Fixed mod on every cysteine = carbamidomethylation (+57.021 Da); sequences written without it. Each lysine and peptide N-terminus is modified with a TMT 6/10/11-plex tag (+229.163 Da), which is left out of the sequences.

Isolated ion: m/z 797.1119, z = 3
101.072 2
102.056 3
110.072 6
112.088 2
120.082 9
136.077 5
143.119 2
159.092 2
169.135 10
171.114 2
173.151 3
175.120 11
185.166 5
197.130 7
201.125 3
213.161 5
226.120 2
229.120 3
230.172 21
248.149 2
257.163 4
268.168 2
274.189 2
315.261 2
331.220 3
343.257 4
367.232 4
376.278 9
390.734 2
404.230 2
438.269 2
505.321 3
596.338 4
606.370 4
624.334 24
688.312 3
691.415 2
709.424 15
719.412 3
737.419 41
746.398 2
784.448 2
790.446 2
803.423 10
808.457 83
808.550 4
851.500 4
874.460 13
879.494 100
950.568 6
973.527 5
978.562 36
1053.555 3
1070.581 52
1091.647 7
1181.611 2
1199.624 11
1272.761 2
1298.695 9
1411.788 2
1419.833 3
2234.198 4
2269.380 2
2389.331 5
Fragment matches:
mz,ion
175.120,y1
274.189,y2
746.398,y6
803.423,y7
874.460,y8
973.527,y9
1070.581,y10
1199.624,y11
1298.695,y12
1411.788,y13
367.232,b1
438.269,b2
248.149,b3++
624.334,b4
737.419,b5
808.457,b6
879.494,b7
978.562,b8
1091.647,b9
257.163,y2-NH3
1053.555,y10-NH3
1181.611,y11-H2O
719.412,b5-H2O
790.446,b6-H2O
596.338,a4
709.424,a5
851.500,a7
950.568,a8
2389.331,precursor
143.119,int AV-CO
169.135,int PV-CO
171.114,int AV
185.166,int VI-CO
197.130,int PV
201.125,int VE-CO
213.161,int VI
229.120,int VE
268.168,int PVA
102.056,imm E
110.072,imm H
112.088,imm R-NH3
230.172,tag ion
Best match: HAGEIAAVIVEPVAGNMNLVR - almost certain
Mods: only the fixed ones
Theoretical neutral mass: 2388.3150 Da
Bonds covered: 17 of 20
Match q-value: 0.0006
Species: Cupriavidus necator
Measured neutral mass: 2388.314 Da

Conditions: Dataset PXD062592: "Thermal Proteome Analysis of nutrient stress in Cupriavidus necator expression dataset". The sample comes from Cupriavidus necator H16. The sample: strain: H16; material: cells. The proteins underwent trypsin digestion. Which instrument? Q Exactive. Peaks come from MaxQuant's processed lists, in which most multiply charged fragments are given as 1+.